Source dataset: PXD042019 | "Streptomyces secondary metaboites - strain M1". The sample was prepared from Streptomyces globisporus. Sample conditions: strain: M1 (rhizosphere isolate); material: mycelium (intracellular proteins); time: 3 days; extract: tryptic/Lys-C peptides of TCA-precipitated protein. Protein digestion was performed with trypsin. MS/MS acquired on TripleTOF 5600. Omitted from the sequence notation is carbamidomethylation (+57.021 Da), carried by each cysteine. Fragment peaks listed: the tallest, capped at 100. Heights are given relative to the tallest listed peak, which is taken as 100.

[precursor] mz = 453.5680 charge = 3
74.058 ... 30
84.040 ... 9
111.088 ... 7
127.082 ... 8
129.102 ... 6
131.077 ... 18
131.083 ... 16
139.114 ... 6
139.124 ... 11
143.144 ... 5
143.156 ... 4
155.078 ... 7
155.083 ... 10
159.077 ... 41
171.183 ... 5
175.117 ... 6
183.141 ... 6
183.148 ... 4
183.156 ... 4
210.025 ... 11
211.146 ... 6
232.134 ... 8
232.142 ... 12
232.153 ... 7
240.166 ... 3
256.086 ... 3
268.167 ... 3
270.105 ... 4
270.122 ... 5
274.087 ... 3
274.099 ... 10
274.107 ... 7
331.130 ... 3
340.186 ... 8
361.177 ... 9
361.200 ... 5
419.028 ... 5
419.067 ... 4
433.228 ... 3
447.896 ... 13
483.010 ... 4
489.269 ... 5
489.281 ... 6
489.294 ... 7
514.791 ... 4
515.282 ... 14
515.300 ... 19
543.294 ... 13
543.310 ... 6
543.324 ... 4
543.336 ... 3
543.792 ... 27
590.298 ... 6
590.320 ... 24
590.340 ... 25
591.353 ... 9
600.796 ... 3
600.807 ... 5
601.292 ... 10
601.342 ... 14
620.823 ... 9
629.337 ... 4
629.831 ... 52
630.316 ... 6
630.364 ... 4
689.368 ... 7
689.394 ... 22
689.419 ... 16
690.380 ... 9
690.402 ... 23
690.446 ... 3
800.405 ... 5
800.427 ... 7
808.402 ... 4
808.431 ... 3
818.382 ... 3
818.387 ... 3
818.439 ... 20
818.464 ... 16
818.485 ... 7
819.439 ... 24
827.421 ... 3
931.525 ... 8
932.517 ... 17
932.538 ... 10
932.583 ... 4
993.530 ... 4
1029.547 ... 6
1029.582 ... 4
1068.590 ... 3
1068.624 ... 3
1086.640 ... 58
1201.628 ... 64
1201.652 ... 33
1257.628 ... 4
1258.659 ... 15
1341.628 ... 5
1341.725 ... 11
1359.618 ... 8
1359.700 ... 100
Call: TGDGPLEVTKEGR (99%)
Chemical formula: C56H95N17O22; Bond coverage: 12 of 12; Protein's organism: Streptomyces globisporus; Neutral mass: 1357.682 Da
Fragment ions: y1 (175.117), y2 (232.142), y3 (361.177), y4 (489.281), y5 (590.320), y6 (689.394), y7 (818.439), y8 (931.525), y9 2+ (514.791), y10 2+ (543.294), y11 2+ (600.807), y12 (1257.628), y12 2+ (629.337), b2 (159.077), b3 (274.107), b4 (331.130), y7-H2O (800.427), y12-NH3 2+ (620.823), a2 (131.083), precursor-NH3 3+ (447.896), internal GPL (268.167), internal PLE (340.186)